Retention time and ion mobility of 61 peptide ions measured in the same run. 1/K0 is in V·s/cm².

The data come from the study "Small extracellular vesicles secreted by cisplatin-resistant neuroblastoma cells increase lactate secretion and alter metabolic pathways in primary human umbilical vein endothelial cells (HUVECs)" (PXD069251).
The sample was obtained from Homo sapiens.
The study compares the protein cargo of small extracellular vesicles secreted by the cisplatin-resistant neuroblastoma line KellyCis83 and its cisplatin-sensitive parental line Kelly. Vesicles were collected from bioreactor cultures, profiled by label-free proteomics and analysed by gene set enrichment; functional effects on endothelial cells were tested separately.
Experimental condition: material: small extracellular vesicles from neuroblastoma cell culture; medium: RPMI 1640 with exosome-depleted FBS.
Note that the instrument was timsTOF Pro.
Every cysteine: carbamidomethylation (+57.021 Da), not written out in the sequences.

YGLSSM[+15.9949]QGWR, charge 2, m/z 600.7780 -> 1/K0 0.880, RT 22.2 min
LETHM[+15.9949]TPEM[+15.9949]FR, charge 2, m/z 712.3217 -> 1/K0 0.972, RT 13.6 min
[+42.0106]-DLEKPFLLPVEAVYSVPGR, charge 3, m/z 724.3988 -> 1/K0 0.995, RT 53.5 min
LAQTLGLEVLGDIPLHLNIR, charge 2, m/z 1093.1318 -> 1/K0 1.367, RT 56.3 min
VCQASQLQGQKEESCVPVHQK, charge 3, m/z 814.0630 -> 1/K0 0.994, RT 13.4 min
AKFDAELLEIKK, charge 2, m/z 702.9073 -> 1/K0 1.011, RT 26.1 min
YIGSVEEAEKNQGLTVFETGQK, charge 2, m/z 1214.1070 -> 1/K0 1.283, RT 32.6 min
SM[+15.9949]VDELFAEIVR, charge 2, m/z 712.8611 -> 1/K0 0.972, RT 49.2 min
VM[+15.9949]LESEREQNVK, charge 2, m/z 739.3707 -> 1/K0 1.026, RT 11.0 min
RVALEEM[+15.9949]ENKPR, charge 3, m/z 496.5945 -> 1/K0 0.822, RT 9.5 min
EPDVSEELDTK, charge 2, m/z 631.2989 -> 1/K0 0.907, RT 13.7 min
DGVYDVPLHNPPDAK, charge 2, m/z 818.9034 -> 1/K0 1.037, RT 25.2 min
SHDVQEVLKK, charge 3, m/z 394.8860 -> 1/K0 0.691, RT 10.4 min
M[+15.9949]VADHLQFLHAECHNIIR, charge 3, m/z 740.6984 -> 1/K0 0.959, RT 27.7 min
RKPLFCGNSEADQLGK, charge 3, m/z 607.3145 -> 1/K0 0.856, RT 16.2 min
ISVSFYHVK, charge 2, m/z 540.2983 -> 1/K0 0.893, RT 24.3 min
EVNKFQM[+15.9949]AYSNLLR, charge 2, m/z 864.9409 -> 1/K0 1.080, RT 31.6 min
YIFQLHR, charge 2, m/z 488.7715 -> 1/K0 0.830, RT 23.5 min
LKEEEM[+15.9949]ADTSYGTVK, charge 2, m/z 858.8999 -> 1/K0 1.063, RT 13.5 min
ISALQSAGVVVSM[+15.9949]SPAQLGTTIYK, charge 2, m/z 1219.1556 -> 1/K0 1.310, RT 43.2 min
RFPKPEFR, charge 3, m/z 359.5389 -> 1/K0 0.741, RT 14.2 min
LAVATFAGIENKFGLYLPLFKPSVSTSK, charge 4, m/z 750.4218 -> 1/K0 1.009, RT 55.4 min
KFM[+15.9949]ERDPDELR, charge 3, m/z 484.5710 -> 1/K0 0.773, RT 11.6 min
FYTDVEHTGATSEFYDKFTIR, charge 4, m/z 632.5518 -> 1/K0 0.919, RT 36.7 min
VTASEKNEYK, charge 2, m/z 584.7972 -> 1/K0 0.917, RT 8.9 min
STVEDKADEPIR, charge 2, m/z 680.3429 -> 1/K0 0.970, RT 12.1 min
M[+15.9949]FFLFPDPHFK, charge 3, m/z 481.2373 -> 1/K0 0.766, RT 45.7 min
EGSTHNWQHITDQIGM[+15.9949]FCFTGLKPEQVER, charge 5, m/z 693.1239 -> 1/K0 0.898, RT 40.0 min
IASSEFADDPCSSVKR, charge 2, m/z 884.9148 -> 1/K0 1.112, RT 18.5 min
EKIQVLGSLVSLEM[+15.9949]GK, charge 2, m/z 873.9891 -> 1/K0 1.099, RT 39.7 min
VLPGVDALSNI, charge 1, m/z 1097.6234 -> 1/K0 1.241, RT 47.9 min
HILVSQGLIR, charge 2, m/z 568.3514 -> 1/K0 0.906, RT 23.4 min
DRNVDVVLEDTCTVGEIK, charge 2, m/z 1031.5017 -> 1/K0 1.174, RT 34.3 min
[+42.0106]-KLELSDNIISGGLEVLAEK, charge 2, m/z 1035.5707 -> 1/K0 1.199, RT 53.6 min
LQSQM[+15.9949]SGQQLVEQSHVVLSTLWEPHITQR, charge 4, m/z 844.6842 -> 1/K0 1.054, RT 44.2 min
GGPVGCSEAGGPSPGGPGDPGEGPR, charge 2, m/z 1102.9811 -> 1/K0 1.121, RT 18.3 min
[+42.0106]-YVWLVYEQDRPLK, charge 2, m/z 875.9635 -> 1/K0 1.123, RT 47.5 min
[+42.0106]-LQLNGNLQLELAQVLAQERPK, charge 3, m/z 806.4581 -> 1/K0 1.053, RT 54.6 min
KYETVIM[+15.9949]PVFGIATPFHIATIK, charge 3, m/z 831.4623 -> 1/K0 1.076, RT 47.1 min
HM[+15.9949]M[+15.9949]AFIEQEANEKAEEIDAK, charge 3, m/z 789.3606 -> 1/K0 0.986, RT 22.3 min
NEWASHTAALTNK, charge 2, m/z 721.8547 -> 1/K0 0.989, RT 16.2 min
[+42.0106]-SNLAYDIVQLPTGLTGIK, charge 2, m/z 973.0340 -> 1/K0 1.151, RT 57.8 min
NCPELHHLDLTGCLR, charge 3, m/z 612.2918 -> 1/K0 0.853, RT 26.8 min
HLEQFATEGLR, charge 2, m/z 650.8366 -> 1/K0 0.951, RT 21.8 min
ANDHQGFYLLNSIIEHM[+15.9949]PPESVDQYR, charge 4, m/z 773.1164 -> 1/K0 0.922, RT 44.4 min
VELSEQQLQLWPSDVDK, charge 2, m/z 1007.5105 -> 1/K0 1.175, RT 43.0 min
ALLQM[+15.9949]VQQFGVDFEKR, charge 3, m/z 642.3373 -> 1/K0 0.909, RT 41.8 min
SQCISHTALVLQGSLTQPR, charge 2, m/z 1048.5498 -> 1/K0 1.194, RT 30.4 min
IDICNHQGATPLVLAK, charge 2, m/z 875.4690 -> 1/K0 1.130, RT 28.9 min
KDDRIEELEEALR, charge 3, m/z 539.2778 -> 1/K0 0.805, RT 31.4 min
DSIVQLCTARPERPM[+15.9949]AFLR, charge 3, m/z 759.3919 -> 1/K0 0.941, RT 30.9 min
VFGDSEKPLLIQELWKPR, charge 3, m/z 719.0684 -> 1/K0 0.993, RT 42.5 min
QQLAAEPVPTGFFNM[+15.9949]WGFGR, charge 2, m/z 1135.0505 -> 1/K0 1.216, RT 52.9 min
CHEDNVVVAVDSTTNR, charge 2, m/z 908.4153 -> 1/K0 1.080, RT 19.2 min
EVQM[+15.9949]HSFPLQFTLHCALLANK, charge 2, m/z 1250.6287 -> 1/K0 1.301, RT 40.9 min
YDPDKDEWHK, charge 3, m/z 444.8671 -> 1/K0 0.720, RT 10.8 min
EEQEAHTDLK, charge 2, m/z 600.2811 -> 1/K0 0.910, RT 9.1 min
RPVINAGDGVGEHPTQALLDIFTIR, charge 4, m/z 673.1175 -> 1/K0 0.946, RT 47.5 min
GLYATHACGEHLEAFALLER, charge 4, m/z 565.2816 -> 1/K0 0.838, RT 36.4 min
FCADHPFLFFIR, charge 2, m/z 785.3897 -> 1/K0 1.040, RT 47.7 min
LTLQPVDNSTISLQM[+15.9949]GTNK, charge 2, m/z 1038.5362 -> 1/K0 1.187, RT 33.9 min